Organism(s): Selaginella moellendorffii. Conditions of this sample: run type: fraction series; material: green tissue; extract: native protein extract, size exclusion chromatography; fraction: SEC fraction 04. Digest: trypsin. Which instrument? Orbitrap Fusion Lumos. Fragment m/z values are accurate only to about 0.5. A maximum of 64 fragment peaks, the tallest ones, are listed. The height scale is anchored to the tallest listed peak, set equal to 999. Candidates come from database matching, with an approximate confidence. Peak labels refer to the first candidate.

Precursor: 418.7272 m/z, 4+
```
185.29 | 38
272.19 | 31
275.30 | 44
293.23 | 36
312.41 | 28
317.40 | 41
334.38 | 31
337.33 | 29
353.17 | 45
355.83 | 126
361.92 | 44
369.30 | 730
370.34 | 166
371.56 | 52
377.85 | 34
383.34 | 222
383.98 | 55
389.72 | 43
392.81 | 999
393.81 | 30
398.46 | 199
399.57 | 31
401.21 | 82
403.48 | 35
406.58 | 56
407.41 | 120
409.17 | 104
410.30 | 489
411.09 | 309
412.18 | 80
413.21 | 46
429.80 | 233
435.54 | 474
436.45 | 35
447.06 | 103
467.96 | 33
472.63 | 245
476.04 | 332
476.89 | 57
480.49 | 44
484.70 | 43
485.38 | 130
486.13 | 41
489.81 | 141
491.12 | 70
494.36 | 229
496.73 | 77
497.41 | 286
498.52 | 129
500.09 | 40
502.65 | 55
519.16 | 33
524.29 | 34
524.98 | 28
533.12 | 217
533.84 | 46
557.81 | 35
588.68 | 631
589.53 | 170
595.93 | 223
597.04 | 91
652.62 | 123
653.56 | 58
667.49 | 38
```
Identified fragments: 392.81: b11³⁺ | 369.30: y3 | 588.68: b11²⁺ | 410.30: b8²⁺ | 435.54: b12³⁺ | 476.04: y8²⁺ or b9²⁺ | 497.41: y4 | 370.34: y3+i | 498.52: y4+i | 652.62: b12²⁺ | 401.21: b8-H2O²⁺ | 272.19: y2
ID: SARPPGRPMPQQPPR (prob. 99%)
Modified residues: none
Molecular formula: C71H118N26O19S
Monoisotopic mass: 1670.8787 Da
Backbone bonds with an ion: 4 of 14
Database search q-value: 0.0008
Source protein: Plectin/eS10 N-terminal domain-containing protein (SELMODRAFT_37555, D8RD32)
Position in protein: 94-108
Organism: Selaginella moellendorffii
Observed mass: 1670.880 Da
Residues the ladder does not order: S1-P8, M9-Q11, P14-R15